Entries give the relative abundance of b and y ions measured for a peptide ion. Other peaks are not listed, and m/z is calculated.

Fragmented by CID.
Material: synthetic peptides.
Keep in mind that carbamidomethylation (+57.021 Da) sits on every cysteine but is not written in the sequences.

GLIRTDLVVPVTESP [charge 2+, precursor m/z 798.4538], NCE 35
433.193		20 (y(4))
532.261		40 (y(5))
532.827		10 (b(10)^2)
629.314		710 (y(6))
697.406		40 (b(13)^2)
728.383		150 (y(7))
740.922		440 (b(14)^2)
769.457		20 (b(7))
868.525		170 (b(8))
967.594		1000 (b(9))
1064.646		90 (b(10))
1163.715		80 (b(11))
1264.762		20 (b(12))
1393.805		60 (b(13))
1480.837		20 (b(14))

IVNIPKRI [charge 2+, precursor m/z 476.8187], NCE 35
213.160		130 (b(2))
257.179		10 (y(4)^2)
288.203		20 (y(2))
327.203		370 (b(3))
370.742		360 (y(6)^2)
411.271		60 (b(7)^2)
416.298		20 (y(3))
420.277		1000 (y(7)^2)
440.287		80 (b(4))
513.351		990 (y(4))
626.435		140 (y(5))
740.478		520 (y(6))
821.536		10 (b(7))
839.546		20 (y(7))

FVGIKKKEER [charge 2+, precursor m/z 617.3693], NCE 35
175.119		60 (y(1))
247.144		140 (b(2))
304.166		950 (b(3))
345.201		20 (y(5)^2)
409.248		170 (y(6)^2)
417.250		140 (b(4))
433.204		170 (y(3))
465.792		130 (b(8)^2)
494.301		1000 (y(8)^2)
530.313		20 (b(9)^2)
543.835		260 (y(9)^2)
545.345		150 (b(5))
561.299		420 (y(4))
673.440		130 (b(6))
689.394		710 (y(5))
801.535		130 (b(7))
817.489		790 (y(6))
930.573		540 (y(7))
987.595		310 (y(8))
1059.620		190 (b(9))
1086.663		10 (y(9))

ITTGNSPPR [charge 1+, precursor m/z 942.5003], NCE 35
369.224		1000 (y(3))
456.257		443 (y(4))
487.251		71 (b(5))
570.299		43 (y(5))
574.283		86 (b(6))
627.321		286 (y(6))
671.336		71 (b(7))
728.369		343 (y(7))
768.389		57 (b(8))
829.416		114 (y(8))

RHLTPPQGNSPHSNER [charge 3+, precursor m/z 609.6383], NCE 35
175.119		10 (y(1))
254.653		20 (b(4)^2)
294.167		40 (b(2))
303.180		40 (b(5)^2)
304.162		50 (y(2))
321.651		120 (y(5)^2)
370.178		290 (y(6)^2)
407.251		120 (b(3))
413.694		60 (y(7)^2)
415.735		50 (b(7)^2)
418.204		60 (y(3))
444.246		30 (b(8)^2)
470.715		40 (y(8)^2)
499.226		120 (y(9)^2)
501.267		90 (b(9)^2)
505.237		220 (y(4))
508.299		710 (b(4))
544.783		200 (b(10)^2)
563.255		40 (y(10)^2)
593.310		100 (b(11)^2)
642.295		140 (y(5))
660.308		1000 (y(12)^2)
661.839		210 (b(12)^2)
702.405		30 (b(6))
705.355		50 (b(13)^2)
710.832		60 (y(13)^2)
739.348		560 (y(6))
762.377		30 (b(14)^2)
767.374		30 (y(14)^2)
826.380		280 (y(7))
830.463		130 (b(7))
835.903		210 (y(15)^2)
887.485		50 (b(8))
940.423		50 (y(8))
997.445		190 (y(9))
1001.528		90 (b(9))
1088.560		110 (b(10))
1125.503		20 (y(10))
1222.556		30 (y(11))

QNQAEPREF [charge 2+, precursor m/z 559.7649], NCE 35
243.109		50 (b(2))
371.167		40 (b(3))
412.704		20 (b(7)^2)
438.714		20 (y(7)^2)
442.204		40 (b(4))
451.230		30 (y(3))
477.225		60 (b(8)^2)
495.736		10 (y(8)^2)
548.283		1000 (y(4))
571.247		90 (b(5))
677.325		180 (y(5))
748.362		140 (y(6))
876.421		70 (y(7))

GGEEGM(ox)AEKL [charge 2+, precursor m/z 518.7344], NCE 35
244.093		227 (b(3))
260.197		667 (y(2))
373.135		373 (b(4))
389.239		200 (y(3))
397.192		27 (y(7)^2)
430.157		93 (b(5))
453.187		387 (b(9)^2)
460.277		280 (y(4))
461.713		680 (y(8)^2)
490.224		160 (y(9)^2)
577.192		187 (b(6))
607.312		53 (y(5))
648.229		187 (b(7))
664.333		747 (y(6))
777.272		1000 (b(8))
793.376		427 (y(7))
905.367		586 (b(9))
922.419		40 (y(8))

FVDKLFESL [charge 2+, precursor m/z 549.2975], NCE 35
219.134		560 (y(2))
247.144		260 (b(2))
348.177		90 (y(3))
362.171		40 (b(3))
440.234		20 (b(7)^2)
475.763		10 (y(8)^2)
483.750		250 (b(8)^2)
490.266		90 (b(4))
495.245		140 (y(4))
603.350		150 (b(5))
608.329		40 (y(5))
736.424		50 (y(6))
750.419		260 (b(6))
851.451		1000 (y(7))
879.461		460 (b(7))
950.519		40 (y(8))
966.493		190 (b(8))

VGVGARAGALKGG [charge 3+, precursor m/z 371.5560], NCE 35
157.097		90 (b(2))
256.166		60 (b(3))
334.696		20 (b(8)^2)
365.222		30 (y(8)^2)
400.741		70 (y(9)^2)
429.251		950 (y(10)^2)
478.785		1000 (y(11)^2)
507.296		930 (y(12)^2)

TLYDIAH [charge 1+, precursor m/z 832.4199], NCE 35
340.198		388 (y(3))
378.202		20 (b(3))
455.225		469 (y(4))
493.229		735 (b(4))
606.313		612 (b(5))
618.288		816 (y(5))
677.350		1000 (b(6))
731.372		41 (y(6))

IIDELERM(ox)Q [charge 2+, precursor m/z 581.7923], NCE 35
227.175		228 (b(2))
294.112		163 (y(2))
342.202		141 (b(3))
411.195		22 (y(6)^2)
435.240		54 (b(7)^2)
450.213		533 (y(3))
468.708		87 (y(7)^2)
471.245		293 (b(4))
508.758		207 (b(8)^2)
525.250		152 (y(8)^2)
692.340		250 (y(5))
713.372		239 (b(6))
821.382		174 (y(6))
869.473		293 (b(7))
936.409		1000 (y(7))
1016.508		348 (b(8))
1049.493		43 (y(8))

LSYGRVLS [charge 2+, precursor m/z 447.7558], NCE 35
201.123		360 (b(2))
219.134		40 (y(2))
318.202		10 (y(3))
338.692		60 (b(6)^2)
347.698		490 (y(6)^2)
364.187		20 (b(3))
391.214		40 (y(7)^2)
395.235		700 (b(7)^2)
421.208		20 (b(4))
474.303		30 (y(4))
531.325		320 (y(5))
577.309		60 (b(5))
676.378		180 (b(6))
694.388		1000 (y(6))
781.420		180 (y(7))
789.462		190 (b(7))

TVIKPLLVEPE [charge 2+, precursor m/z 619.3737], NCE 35
201.123		30 (b(2))
245.113		810 (y(2))
314.207		30 (b(3))
374.156		150 (y(3))
442.302		20 (b(4))
473.224		30 (y(4))
497.321		20 (b(9)^2)
519.316		50 (y(9)^2)
545.847		40 (b(10)^2)
586.308		20 (y(5))
652.439		20 (b(6))
765.523		80 (b(7))
796.445		70 (y(7))
864.592		400 (b(8))
924.540		30 (y(8))
993.634		1000 (b(9))
1037.624		90 (y(9))

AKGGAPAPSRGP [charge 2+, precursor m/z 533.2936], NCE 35
200.139		60 (b(2))
257.161		20 (b(3))
314.182		90 (b(4))
325.685		20 (b(8)^2)
341.188		10 (y(7)^2)
369.201		10 (b(9)^2)
385.219		250 (b(5))
416.225		30 (y(4))
447.251		60 (b(10)^2)
475.762		60 (b(11)^2)
482.272		150 (b(6))
497.775		80 (y(11)^2)
513.278		140 (y(5))
553.309		90 (b(7))
584.315		280 (y(6))
650.362		20 (b(8))
681.368		1000 (y(7))
752.405		60 (y(8))
809.426		40 (y(9))
866.448		330 (y(10))